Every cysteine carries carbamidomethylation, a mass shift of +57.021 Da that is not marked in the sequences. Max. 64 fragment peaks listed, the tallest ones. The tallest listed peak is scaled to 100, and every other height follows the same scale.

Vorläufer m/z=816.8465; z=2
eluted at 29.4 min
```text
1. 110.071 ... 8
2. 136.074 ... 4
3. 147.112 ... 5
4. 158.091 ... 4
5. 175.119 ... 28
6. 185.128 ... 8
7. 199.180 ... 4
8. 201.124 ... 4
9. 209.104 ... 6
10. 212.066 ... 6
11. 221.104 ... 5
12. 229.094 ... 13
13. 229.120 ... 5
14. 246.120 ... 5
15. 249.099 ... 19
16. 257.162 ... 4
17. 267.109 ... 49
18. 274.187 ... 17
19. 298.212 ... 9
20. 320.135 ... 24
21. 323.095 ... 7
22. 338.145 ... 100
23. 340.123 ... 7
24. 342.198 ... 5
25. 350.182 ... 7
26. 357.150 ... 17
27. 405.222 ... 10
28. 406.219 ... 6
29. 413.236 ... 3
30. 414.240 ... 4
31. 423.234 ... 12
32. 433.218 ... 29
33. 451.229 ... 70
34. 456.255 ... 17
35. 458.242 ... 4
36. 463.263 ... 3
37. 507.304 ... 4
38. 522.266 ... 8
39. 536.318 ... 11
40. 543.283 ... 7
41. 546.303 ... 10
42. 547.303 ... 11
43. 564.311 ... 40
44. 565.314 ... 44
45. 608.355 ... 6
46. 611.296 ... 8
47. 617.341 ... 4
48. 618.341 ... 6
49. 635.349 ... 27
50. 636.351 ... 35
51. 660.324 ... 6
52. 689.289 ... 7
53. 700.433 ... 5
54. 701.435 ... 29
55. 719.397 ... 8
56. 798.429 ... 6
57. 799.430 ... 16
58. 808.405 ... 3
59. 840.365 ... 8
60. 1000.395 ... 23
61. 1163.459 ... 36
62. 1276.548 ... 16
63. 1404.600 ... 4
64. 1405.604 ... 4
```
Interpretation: NNQLYCNDCYLR [0.99]
Modified residues: only the fixed ones; Elemental formula: C67H101N21O23S2; Mass error: -2.2 ppm; Matched intensity: 19%; Backbone bonds with an ion: 7 of 11; Organism: Bos taurus; Residues the ladder does not order: N7-D8, C9-L11
Fragment ions: Y immonium 136.074, y1-NH3 158.091, y1 175.119, b2-NH3 212.066, b2 229.094, b3-NH3 340.123, b3 357.150, y4 611.296, y6 840.365, y7 1000.395, y8 1163.459, y9 1276.548, y10 1404.600, y10 isotope 1405.604

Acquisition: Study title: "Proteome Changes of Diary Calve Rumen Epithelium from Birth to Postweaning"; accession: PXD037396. Sample origin: Bos taurus. Experimental condition: strain: Holstein; material: rumen epithelium. Digestion was done with trypsin. Instrument: Q Exactive HF (fragmentation by HCD).